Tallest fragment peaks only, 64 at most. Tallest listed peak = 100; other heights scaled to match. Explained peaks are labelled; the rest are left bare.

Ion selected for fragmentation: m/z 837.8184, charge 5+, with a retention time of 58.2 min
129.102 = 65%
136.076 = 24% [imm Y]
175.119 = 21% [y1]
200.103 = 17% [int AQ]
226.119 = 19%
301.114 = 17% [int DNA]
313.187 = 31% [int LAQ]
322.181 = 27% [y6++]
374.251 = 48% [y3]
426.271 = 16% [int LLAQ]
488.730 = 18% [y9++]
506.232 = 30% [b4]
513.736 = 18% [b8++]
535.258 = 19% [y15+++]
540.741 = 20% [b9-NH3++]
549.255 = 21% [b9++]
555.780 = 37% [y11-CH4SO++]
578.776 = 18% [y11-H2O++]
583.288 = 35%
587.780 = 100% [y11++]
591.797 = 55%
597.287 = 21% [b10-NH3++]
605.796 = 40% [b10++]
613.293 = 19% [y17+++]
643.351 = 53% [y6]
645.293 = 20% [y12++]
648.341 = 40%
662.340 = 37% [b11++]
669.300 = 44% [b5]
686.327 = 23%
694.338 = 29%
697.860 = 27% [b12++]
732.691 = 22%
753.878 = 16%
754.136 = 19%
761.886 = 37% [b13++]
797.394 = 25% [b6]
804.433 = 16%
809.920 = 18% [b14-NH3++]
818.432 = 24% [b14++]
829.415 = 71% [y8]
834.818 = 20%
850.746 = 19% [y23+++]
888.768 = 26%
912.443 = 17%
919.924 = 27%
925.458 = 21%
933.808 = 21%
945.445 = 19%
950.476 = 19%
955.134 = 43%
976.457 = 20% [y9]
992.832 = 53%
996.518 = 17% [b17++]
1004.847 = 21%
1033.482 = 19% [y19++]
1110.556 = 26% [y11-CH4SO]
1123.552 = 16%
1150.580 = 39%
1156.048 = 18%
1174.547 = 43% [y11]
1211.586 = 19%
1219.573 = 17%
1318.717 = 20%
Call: YRGEYKDNALLAQLIQDKLDAYKADDPTM(+15.99)GEGPDKAR (prob. 0.99)
Modifications: oxidation on M29
Chemical formula: C181H286N50O62S
Theoretical neutral mass: 4184.0484 Da
Species: Homo sapiens

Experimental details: Derived from Homo sapiens. Experimental condition: clinical group: histologically normal; time: fetal; material: ovary; extract: basic reversed-phase peptide fractionation; method: basic reversed-phase fractionation, LTQ Orbitrap Elite; fraction: 14. The protease here was trypsin. Fragmentation was done with HCD.